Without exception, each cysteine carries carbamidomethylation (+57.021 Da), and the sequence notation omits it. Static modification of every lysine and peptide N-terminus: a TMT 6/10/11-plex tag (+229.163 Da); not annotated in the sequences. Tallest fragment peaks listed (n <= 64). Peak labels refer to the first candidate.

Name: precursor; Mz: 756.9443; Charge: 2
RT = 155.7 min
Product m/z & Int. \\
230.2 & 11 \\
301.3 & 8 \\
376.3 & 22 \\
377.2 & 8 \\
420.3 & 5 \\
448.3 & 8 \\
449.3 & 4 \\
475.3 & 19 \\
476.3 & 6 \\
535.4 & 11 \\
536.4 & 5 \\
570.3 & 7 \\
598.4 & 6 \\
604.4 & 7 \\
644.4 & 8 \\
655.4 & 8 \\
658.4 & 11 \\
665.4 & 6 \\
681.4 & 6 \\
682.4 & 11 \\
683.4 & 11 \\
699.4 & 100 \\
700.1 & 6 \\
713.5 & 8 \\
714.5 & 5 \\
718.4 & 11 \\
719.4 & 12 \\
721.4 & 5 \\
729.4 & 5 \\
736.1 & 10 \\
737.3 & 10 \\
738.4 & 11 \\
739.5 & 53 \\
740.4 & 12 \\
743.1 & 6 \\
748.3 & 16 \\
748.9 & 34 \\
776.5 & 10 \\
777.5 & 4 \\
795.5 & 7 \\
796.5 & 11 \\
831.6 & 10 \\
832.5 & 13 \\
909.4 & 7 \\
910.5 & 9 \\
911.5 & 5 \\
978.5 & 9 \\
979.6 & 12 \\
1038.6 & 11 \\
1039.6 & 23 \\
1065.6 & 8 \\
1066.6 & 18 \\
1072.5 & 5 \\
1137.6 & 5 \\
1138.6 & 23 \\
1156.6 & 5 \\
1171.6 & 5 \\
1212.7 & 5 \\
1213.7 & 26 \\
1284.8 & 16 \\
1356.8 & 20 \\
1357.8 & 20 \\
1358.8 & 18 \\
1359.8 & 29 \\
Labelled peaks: 376.3 -> y1 +K | 475.3 -> y2 +V | 604.4 -> y3 +E | 718.4 -> y4 +N | 831.6 -> y5 +L | 978.5 -> y6 +F | 1065.6 -> y7 +S | 1212.7 -> y8 +F | 301.3 -> b1 +A | 448.3 -> b2 +F | 535.4 -> b3 +S | 682.4 -> b4 +F | 795.5 -> b5 +L | 909.4 -> b6 +N | 1038.6 -> b7 +E | 1137.6 -> b8 +V | 665.4 -> b4-NH3 | 420.3 -> a2 | 748.3 -> parent-H2O(2+) | 476.3 -> y2 M+1 | 536.4 -> b3 M+1
Proposed peptides:
1. AFSFLNEVK: very high
Calculated monoisotopic mass: 1511.8754 Da
Mass error: -0.9 ppm
Matched intensity: 24%
Cleavages seen: 8 of 8
From protein: Vesicle-associated membrane protein 7 (Vamp7, P70280)
Residues: 75-83
Protein's organism: Mus musculus
Observed mass: 1511.874 Da
Residues the ladder does not order: none

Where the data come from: Sampled organism(s): Mus musculus. The sample: strain: NIH3T3; material: cell lysate; extract: biotinylated 20(S)-hydroxycholesterol probe pulldown; method: TMT6plex labelling, real-time search. Proteolysis: trypsin. The technique used to fragment the peptides was CID. Fragment tolerance: 0.5 m/z.